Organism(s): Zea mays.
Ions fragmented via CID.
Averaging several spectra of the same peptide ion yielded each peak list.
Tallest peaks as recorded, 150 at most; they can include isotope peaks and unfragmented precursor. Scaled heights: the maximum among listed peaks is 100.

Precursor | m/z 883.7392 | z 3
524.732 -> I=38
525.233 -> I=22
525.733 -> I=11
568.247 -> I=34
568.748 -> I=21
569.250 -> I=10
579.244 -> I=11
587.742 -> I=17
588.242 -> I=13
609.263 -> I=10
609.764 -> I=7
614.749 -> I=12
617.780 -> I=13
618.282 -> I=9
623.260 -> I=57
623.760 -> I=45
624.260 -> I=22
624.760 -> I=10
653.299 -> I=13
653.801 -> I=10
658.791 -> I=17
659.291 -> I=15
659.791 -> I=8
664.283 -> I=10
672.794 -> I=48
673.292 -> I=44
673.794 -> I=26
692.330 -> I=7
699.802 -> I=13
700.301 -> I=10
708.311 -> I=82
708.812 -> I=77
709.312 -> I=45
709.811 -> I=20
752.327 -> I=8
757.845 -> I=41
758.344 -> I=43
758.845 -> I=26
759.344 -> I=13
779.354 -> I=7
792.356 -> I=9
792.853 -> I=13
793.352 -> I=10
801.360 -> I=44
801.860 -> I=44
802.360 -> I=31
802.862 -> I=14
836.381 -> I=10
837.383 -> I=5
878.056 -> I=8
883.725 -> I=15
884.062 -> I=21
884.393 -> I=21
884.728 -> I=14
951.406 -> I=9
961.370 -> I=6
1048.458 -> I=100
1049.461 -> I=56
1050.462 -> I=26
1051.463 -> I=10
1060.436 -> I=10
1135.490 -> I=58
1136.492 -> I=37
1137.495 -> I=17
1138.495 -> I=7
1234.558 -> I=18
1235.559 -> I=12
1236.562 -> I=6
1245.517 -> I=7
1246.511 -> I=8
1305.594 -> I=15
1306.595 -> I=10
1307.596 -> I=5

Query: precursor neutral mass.
2648.196 Da, obtained as 3 × (m/z − 1.00728).

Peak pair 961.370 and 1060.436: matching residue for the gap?
The step is 99.066; valine (V) has residue mass 99.068 and matches it.

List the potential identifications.
C(cam)TLDGHGGYVNAVAVSPDGSLC(cam)ASGGK, probability 99%

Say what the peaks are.
579.244 y6, 692.330 y7, 779.354 y8, 836.381 y9, 951.406 y10, 1048.458 y11, 524.732 y11++, 1135.490 y12, 568.247 y12++, 1234.558 y13, 617.780 y13++, 1305.594 y14, 653.299 y14++, 961.370 b9, 1060.436 b10, 587.742 b11++, 1245.517 b12, 623.260 b12++, 672.794 b13++, 708.311 b14++, 757.845 b15++, 801.360 b16++, 609.263 y13-NH3++, 614.749 b12-NH3++, 664.283 b13-NH3++, 699.802 b14-NH3++, 792.356 b16-H2O++, 792.853 b16-NH3++, 878.056 parent-NH3+++, 883.725 parent+++, 525.233 y11++ 13C, 525.733 y11++ 13C2, 568.748 y12++ 13C, 569.250 y12++ 13C2, 588.242 b11++ 13C, 609.764 y13-NH3++ 13C, 618.282 y13++ 13C, 623.760 b12++ 13C, 624.260 b12++ 13C2, 624.760 b12++ 13C3, 653.801 y14++ 13C, 673.292 b13++ 13C, 673.794 b13++ 13C2, 700.301 b14-NH3++ 13C, 708.812 b14++ 13C, 709.312 b14++ 13C2, 709.811 b14++ 13C3, 758.344 b15++ 13C, 758.845 b15++ 13C2, 759.344 b15++ 13C3, 793.352 b16-NH3++ 13C, 801.860 b16++ 13C, 802.360 b16++ 13C2, 802.862 b16++ 13C3, 837.383 y9 13C, 884.062 parent+++ 13C, 884.393 parent+++ 13C2, 884.728 parent+++ 13C3, 1049.461 y11 13C, 1050.462 y11 13C2, 1051.463 y11 13C3, 1136.492 y12 13C, 1137.495 y12 13C2, 1138.495 y12 13C3, 1235.559 y13 13C, 1236.562 y13 13C2, 1246.511 b12 13C, 1306.595 y14 13C, 1307.596 y14 13C2

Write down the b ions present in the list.
b9, b10, b11, b12, b13, b14, b15 and b16.

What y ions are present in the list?
y6, y7, y8, y9, y10, y11, y12, y13 and y14.